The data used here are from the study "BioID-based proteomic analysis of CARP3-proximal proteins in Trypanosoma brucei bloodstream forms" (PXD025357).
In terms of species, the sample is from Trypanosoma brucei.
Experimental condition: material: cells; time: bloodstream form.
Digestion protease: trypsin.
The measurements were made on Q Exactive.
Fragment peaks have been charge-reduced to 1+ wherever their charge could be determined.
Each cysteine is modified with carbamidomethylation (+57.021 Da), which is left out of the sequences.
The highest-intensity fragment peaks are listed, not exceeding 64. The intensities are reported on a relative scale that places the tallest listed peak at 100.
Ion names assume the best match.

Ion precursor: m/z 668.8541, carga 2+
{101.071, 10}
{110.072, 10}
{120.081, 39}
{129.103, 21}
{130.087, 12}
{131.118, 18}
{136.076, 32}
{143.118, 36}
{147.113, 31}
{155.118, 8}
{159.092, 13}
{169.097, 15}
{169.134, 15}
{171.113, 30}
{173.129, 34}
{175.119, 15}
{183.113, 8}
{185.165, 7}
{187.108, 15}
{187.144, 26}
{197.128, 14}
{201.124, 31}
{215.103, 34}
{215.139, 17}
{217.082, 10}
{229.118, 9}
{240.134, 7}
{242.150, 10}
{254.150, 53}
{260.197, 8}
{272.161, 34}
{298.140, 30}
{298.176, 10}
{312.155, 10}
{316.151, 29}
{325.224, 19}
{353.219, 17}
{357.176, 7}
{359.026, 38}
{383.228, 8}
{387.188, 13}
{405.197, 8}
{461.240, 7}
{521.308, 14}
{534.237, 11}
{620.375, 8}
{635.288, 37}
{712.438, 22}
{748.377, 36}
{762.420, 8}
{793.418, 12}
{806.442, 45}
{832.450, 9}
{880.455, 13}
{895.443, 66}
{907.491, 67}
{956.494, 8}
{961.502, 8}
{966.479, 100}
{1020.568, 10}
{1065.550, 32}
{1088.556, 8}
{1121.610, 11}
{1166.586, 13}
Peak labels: y1 +K (147.113), y3 +EE (405.197), y4 +E (534.237), y5 +T (635.288), y6 +L (748.377), y7 +F (895.443), y8 +A (966.479), y9 +V (1065.550), y10 +T (1166.586), b2 +GL (171.113), b3 +T (272.161), y1-H2O (129.103), y1-NH3 (130.087), y3-H2O (387.188), b3-H2O (254.150), b4-H2O (353.219), a2 (143.118), TV-CO internal (173.129), TV-H2O internal (183.113), LT-CO internal (187.144), LT-H2O internal (197.128), TV internal (201.124), LT internal (215.139), imm. F (120.081)
Candidates, best first: {"GLTVAFLTEEEK": 0.99}
Molecular formula: C60H97N13O21 | Precursor mass error: +1.1 ppm | Explained intensity: 53% | Cleavages seen: 9 of 11 | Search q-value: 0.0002